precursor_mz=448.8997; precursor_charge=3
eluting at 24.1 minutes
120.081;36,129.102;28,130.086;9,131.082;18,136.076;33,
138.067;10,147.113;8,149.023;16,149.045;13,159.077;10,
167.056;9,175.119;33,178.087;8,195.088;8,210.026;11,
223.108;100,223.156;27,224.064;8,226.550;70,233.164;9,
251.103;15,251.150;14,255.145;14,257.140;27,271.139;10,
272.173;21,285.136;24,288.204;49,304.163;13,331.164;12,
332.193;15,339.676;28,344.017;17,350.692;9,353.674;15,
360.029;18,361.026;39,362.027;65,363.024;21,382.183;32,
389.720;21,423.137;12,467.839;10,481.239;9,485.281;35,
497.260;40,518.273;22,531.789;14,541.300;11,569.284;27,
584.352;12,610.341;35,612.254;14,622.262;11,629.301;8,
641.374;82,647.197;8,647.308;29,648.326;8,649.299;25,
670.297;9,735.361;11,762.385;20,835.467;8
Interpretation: KAC[+57.0215]DFLLGHQR
ID confidence: good, 90%
Modified residues: carbamidomethylation on C3 | Calculated mass: 1343.6768 Da | Matched intensity: 12% | Cleavages seen: 4 of 10 | Precursor neutral mass: 1343.677 Da | Order not fixed by the main ion series: K1-F5, G8-Q10
Labelled peaks:
497.260,y4
120.081,imm F
610.341,y5
175.119,y1
622.262,b5
735.361,b6
Further peaks fit a co-eluting peptide: HFLNGHGVNVPR (3+, m/z 449.57): y2 272.173, b2 285.136, y4 485.281, b5 569.284, y5 584.352, y6 641.374

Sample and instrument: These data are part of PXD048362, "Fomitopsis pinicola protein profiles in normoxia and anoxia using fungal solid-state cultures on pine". Taxon: Fomitopsis pinicola. Proteins were subjected to digestion with trypsin. MS/MS acquired on Orbitrap Exploris 480.